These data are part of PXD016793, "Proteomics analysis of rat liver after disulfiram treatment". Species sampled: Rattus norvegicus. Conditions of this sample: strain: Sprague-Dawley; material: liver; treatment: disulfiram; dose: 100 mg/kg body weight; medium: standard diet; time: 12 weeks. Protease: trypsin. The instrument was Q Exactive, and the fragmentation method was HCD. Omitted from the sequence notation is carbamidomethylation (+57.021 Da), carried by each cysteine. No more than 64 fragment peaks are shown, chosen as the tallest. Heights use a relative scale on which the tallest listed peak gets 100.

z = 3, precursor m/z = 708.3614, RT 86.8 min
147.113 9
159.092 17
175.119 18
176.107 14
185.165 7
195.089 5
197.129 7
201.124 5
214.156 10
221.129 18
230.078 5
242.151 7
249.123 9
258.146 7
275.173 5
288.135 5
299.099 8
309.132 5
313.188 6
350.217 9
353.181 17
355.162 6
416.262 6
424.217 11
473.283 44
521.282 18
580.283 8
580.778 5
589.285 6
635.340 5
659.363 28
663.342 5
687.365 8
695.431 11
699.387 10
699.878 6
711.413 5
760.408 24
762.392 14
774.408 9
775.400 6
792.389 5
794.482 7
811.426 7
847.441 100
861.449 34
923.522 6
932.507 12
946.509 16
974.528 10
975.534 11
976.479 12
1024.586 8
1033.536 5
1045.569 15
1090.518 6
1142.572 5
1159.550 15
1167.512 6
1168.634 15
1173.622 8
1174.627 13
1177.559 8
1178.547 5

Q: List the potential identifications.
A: VIHGNPSGVDNSVSTWGGALR, almost certain, 99%

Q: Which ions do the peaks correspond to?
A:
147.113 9 ?
159.092 17 Imm-W
175.119 18 y1
176.107 14 ?
185.165 7 a2
195.089 5 internal HG
197.129 7 ?
201.124 5 ?
214.156 10 ?
221.129 18 ?
230.078 5 internal DN
242.151 7 internal GAL
249.123 9 ?
258.146 7 ?
275.173 5 ?
288.135 5 internal TW
299.099 8 ?
309.132 5 internal HGN
313.188 6 ?
350.217 9 b3
353.181 17 b7 2+
355.162 6 ?
416.262 6 y4
424.217 11 y8 2+
473.283 44 y5
521.282 18 b5
580.283 8 b12-H2O 2+
580.778 5 b12-NH3 2+
589.285 6 b12 2+
635.340 5 ?
659.363 28 y6
663.342 5 ?
687.365 8 b7-H2O
695.431 11 ?
699.387 10 ?
699.878 6 ?
711.413 5 ?
760.408 24 y7
762.392 14 b8
774.408 9 ?
775.400 6 ?
792.389 5 ?
794.482 7 ?
811.426 7 ?
847.441 100 y8
861.449 34 b9
923.522 6 ?
932.507 12 ?
946.509 16 y9
974.528 10 ?
975.534 11 ?
976.479 12 b10
1024.586 8 ?
1033.536 5 y10
1045.569 15 ?
1090.518 6 b11
1142.572 5 ?
1159.550 15 b12-H2O
1167.512 6 ?
1168.634 15 ?
1173.622 8 ?
1174.627 13 ?
1177.559 8 b12
1178.547 5 ?

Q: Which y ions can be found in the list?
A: y1, y4, y5, y6, y7, y8, y9 and y10.

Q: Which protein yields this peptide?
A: Mevalonate kinase (Mvk, P17256), residues 195 to 215.

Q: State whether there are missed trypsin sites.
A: No.

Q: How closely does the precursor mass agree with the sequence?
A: The theoretical value, m/z 708.3591, yields a relative error of +3.2 ppm.